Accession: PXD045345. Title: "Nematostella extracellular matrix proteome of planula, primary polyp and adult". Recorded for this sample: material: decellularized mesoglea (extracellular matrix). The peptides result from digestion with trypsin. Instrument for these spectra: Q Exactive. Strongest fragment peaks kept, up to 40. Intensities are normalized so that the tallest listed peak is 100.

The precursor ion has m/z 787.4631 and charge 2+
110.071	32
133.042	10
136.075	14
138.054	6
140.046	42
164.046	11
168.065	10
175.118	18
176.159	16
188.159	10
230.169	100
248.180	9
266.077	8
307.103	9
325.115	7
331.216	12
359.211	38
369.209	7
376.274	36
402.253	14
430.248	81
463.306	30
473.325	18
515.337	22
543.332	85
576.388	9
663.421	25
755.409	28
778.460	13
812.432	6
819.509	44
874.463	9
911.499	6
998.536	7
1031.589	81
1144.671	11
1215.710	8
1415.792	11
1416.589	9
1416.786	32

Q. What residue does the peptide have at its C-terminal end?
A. Lysine, K.

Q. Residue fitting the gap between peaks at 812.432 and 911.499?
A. Delta = 99.067; match: valine (V) (residue mass 99.068).

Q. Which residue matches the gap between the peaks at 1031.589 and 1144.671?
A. Taking the difference yields 113.082, in agreement with leucine or isoleucine (L/I), residue mass 113.084.

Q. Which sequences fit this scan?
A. [+229.1629]-EALPDGVSISK[+229.1629], probability 99%

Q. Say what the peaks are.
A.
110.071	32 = unknown
133.042	10 = unknown
136.075	14 = unknown
138.054	6 = unknown
140.046	42 = unknown
164.046	11 = unknown
168.065	10 = unknown
175.118	18 = unknown
176.159	16 = unknown
188.159	10 = unknown
230.169	100 = tag ion
248.180	9 = unknown
266.077	8 = unknown
307.103	9 = unknown
325.115	7 = unknown
331.216	12 = a1
359.211	38 = b1
369.209	7 = unknown
376.274	36 = y1
402.253	14 = a2
430.248	81 = b2
463.306	30 = y2
473.325	18 = unknown
515.337	22 = a3
543.332	85 = b3
576.388	9 = y3
663.421	25 = y4
755.409	28 = b5
778.460	13 = prec-H2O++
812.432	6 = b6
819.509	44 = y6
874.463	9 = unknown
911.499	6 = b7
998.536	7 = b8
1031.589	81 = y8
1144.671	11 = y9
1215.710	8 = y10
1415.792	11 = unknown
1416.589	9 = unknown
1416.786	32 = unknown

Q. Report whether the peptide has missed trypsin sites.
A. No missed cleavages.

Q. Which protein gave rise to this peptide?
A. DNA polymerase epsilon subunit 3 (NEMVEDRAFT_v1g170236, A7SG28), residues 21 to 31.

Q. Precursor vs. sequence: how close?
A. The calculated m/z is 787.4637, so the error is -0.8 ppm.